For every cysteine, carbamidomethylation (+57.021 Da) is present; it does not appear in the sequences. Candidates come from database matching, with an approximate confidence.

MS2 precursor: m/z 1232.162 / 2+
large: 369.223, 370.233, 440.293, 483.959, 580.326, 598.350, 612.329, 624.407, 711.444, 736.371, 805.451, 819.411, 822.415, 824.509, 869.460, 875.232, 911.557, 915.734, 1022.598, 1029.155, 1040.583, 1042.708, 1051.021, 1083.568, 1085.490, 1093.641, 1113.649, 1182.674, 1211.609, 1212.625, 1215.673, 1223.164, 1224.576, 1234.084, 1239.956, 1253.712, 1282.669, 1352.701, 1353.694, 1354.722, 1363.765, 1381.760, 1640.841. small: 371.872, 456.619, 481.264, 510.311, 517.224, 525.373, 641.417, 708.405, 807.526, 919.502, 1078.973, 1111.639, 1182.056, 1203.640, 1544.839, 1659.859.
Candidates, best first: {"ILGGVISAISEAAAQYNPEPLPPR": "99%"}
PTMs: none; Calculated monoisotopic mass: 2462.3169 Da; Intensity explained: 46%; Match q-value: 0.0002
Fragment matches:
m/z 369.223: y3
m/z 708.405: y6
m/z 805.451: y7
m/z 919.502: y8
m/z 1352.701: y12
m/z 440.293: b5
m/z 711.444: b8
m/z 911.557: b10
m/z 1040.583: b11
m/z 1111.639: b12
m/z 1182.674: b13
m/z 1253.712: b14
m/z 1381.760: b15
m/z 1544.839: b16
m/z 1022.598: b11-18
m/z 1093.641: b12-18
m/z 1363.765: b15-18
m/z 1640.841: b17-18
m/z 1223.164: precursor-18^2
m/z 1353.694: y12 13C

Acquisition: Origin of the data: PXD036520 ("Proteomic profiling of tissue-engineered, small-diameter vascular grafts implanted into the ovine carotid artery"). The sample was obtained from Ovis aries. enzyme=trypsin. Instrument: timsTOF Pro.